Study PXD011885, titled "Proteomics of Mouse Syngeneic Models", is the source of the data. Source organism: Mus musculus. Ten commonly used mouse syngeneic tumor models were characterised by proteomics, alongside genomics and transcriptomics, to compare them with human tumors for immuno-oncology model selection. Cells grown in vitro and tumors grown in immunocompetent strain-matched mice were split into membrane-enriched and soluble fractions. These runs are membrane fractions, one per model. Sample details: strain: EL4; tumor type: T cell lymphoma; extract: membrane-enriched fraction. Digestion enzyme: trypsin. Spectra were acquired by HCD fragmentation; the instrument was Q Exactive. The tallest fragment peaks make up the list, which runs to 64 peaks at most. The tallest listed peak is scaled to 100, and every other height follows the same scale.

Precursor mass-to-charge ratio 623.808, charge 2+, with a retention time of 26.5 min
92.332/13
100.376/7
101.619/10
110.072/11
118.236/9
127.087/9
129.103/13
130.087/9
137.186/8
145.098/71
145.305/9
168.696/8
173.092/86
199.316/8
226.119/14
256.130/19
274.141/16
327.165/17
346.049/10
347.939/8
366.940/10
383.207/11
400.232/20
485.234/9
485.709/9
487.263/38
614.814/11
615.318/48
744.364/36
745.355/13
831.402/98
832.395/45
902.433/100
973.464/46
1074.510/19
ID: TATAASEQSPGAR
Match confidence: 99%
Modifications: none | Calculated monoisotopic mass: 1245.5949 Da | Share of listed intensity explained: 75% | Backbone bonds with an ion: 8 of 12 | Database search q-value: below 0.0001 | Protein match: NEDD4-like E3 ubiquitin-protein ligase WWP2 (Wwp2, Q9DBH0) | Protein's organism: Mus musculus | Neutral mass: 1245.601 Da | Order taken from the database: T1-A2, P10-R13
Fragment assignments: {"y4": 400.232, "y5 +S": 487.263, "y6 +Q": 615.318, "y7 +E": 744.364, "y8 +S": 831.402, "y9 +A": 902.433, "y10 +A": 973.464, "y11 +T": 1074.510, "b2 +TA": 173.092, "b3 +T": 274.141, "y4-NH3": 383.207, "b3-H2O": 256.130, "b4-H2O": 327.165, "b6-H2O": 485.234, "a2": 145.098, "int PGA": 226.119}